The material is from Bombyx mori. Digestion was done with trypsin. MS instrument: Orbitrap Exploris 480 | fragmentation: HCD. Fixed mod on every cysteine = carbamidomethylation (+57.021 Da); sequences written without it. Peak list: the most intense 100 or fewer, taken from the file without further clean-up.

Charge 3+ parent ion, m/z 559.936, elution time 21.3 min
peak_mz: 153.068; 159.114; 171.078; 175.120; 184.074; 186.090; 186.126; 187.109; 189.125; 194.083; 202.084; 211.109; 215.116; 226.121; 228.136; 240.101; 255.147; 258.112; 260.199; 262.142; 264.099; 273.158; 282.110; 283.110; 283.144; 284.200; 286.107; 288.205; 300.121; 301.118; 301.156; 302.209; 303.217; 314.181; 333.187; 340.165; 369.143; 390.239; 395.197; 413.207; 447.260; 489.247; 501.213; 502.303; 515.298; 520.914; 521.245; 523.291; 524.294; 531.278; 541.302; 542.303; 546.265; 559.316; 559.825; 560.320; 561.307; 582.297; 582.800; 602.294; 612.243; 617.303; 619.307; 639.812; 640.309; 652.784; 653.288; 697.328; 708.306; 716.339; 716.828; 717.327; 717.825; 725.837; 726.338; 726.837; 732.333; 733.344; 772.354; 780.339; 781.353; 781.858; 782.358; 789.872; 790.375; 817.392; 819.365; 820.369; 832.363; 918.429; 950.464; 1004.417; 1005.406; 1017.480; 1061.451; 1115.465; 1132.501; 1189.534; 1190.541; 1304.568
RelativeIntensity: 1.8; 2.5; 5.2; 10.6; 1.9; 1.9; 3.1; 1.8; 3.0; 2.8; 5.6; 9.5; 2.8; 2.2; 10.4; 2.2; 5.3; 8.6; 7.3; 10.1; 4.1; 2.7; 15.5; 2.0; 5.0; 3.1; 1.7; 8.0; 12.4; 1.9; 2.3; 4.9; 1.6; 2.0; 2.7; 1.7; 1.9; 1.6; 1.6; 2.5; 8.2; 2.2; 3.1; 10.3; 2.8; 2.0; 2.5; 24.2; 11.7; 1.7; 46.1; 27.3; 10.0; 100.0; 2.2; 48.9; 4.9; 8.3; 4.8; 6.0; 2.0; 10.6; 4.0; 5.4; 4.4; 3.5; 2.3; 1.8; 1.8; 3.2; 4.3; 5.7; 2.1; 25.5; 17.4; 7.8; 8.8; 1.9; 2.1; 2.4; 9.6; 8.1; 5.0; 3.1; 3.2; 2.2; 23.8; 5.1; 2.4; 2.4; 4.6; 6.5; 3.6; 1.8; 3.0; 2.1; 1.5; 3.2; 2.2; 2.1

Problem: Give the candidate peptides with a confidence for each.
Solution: VQGDDGRPAYGDGKDK - 99%

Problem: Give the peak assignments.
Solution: y3-NH3²⁺ = 187.11; b2-NH3 = 211.11; b2 = 228.14; y2 = 262.14; int. QGD = 301.12; y6-H2O²⁺ = 301.16; y3 = 390.24; y4 = 447.26; b10-H2O²⁺ = 521.25; y11²⁺ = 582.30; y11²⁺ M+1 = 582.80; y6 = 619.31; y12²⁺ = 639.81; y12²⁺ M+1 = 640.31; y13²⁺ = 697.33; y14-H2O²⁺ = 716.83; y14-NH3²⁺ = 717.33; y14-NH3²⁺ M+1 = 717.83; y14²⁺ = 725.84; y14²⁺ M+1 = 726.34; y14²⁺ M+2 = 726.84; y15-NH3²⁺ = 781.35; y15-NH3²⁺ M+1 = 781.86; y15-NH3²⁺ M+2 = 782.36; y15²⁺ = 789.87; y15²⁺ M+1 = 790.38; y9 = 950.46

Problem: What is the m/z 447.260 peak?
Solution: m/z 447.260 is assigned as y4, that is, the last 4 residues (GKDK), charge 1+.

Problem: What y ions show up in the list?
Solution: y2, y3, y4, y6, y9, y11, y12, y13, y14 and y15.